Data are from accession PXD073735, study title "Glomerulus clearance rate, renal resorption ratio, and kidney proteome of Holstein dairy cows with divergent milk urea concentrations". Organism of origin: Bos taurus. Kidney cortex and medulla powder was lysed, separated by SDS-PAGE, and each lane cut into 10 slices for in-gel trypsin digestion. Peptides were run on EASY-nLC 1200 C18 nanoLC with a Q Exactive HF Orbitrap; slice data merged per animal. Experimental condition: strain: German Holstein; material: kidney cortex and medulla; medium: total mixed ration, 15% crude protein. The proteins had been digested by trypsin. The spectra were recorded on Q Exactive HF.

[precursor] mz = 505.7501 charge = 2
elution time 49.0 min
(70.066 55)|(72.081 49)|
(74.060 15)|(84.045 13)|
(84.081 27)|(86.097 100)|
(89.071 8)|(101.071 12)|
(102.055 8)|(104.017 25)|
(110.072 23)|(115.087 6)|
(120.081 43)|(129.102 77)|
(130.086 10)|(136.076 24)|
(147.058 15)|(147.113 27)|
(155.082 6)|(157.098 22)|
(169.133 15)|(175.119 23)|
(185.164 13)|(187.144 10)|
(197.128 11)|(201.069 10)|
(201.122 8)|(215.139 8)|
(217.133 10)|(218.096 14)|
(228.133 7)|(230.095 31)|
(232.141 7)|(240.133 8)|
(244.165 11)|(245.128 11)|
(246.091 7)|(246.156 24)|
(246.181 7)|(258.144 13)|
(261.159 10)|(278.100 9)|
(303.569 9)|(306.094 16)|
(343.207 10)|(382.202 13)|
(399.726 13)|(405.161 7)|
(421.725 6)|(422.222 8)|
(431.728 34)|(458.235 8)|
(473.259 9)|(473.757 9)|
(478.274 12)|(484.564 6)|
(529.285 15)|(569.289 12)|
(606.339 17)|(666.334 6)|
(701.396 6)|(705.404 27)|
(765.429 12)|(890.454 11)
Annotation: 72.081 -> V immonium; 120.081 -> F immonium; 705.404 -> y6+; 175.119 -> y1+; 606.339 -> y5+; 306.094 -> b2+; 147.058 -> a1+; 84.045 -> Q-NH3 immonium; 478.274 -> y4+; 101.071 -> Q immonium; 278.100 -> a2+; 232.141 -> y2+; 405.161 -> b3+
Likeliest peptide: C[+71.0371]MVQFVGR
Posterior probability: 0.98
PTMs: propionamide on C1; Monoisotopic mass: 1009.4837 Da; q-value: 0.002; Organism: Bos taurus; Measured neutral mass: 1009.486 Da